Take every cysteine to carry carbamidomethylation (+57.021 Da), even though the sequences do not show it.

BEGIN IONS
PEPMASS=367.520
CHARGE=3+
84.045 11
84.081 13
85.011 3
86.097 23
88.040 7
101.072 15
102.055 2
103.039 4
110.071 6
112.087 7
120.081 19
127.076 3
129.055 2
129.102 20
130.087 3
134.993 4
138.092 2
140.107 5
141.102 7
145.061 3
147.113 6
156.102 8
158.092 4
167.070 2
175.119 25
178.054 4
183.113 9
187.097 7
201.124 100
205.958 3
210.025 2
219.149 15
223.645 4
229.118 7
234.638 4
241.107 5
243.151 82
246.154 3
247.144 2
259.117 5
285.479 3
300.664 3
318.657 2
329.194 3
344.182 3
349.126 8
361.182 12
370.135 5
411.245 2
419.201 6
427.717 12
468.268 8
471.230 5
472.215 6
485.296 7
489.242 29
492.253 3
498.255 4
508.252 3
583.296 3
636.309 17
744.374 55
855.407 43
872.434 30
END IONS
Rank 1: DLQGSDGPRR [secure, 99%]
Calculated monoisotopic mass: 1099.5370 Da; Source protein: E3 ubiquitin-protein ligase RSP5 (RSP5, P39940); Location: 750-759; Organism: Saccharomyces cerevisiae; Measured neutral mass: 1099.538 Da; Order not fixed by the main ion series: D1-L2, G7-R9
Ion assignments:
- a(2), 201.12
- y(4)^2, 243.15
- y(7), 744.37
- y(8)-17, 855.41
- y(8), 872.43
- y(1), 175.12
- L/I immonium, 86.10
- Q immonium, 101.07
- y(8)-18^2, 427.72
- Q-17 immonium, 84.05
- y(4)-17, 468.27
- b(2), 229.12
- a(1), 88.04
- R-17 immonium, 112.09
- y(4), 485.30
- y(1)-17, 158.09
- y(4)-17^2, 234.64
- y(6)^2, 344.18
- int GS, 145.06
- y(5)^2, 300.66
- y(5)-17, 583.30
- y(3)-17, 411.25

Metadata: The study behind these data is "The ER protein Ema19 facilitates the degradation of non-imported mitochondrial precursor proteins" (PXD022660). Species listed for the study: Chlamydomonas reinhardtii and Saccharomyces cerevisiae. Sample details: material: cell lysate; medium: full medium with 2% glucose; extract: GFP-Trap co-immunoprecipitation, on-bead tryptic digest. Digestion protease: trypsin. Spectra were acquired on Q Exactive HF. Note that fragments of known charge are reported as if singly charged.